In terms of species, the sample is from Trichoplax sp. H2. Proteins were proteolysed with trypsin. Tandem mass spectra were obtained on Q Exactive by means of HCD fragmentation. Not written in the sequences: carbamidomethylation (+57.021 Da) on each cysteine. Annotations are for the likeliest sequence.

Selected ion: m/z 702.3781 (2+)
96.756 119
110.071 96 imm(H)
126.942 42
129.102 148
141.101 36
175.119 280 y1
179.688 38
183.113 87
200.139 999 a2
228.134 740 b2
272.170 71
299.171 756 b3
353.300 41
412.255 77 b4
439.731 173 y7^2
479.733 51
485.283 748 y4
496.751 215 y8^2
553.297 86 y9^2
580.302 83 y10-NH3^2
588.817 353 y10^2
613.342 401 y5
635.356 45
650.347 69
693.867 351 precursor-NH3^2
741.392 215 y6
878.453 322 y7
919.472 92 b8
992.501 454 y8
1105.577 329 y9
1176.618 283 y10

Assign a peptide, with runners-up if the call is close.
NIALNHQQPNVR (0.99)

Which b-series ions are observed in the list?
b2, b3, b4 and b8.

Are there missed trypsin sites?
None present.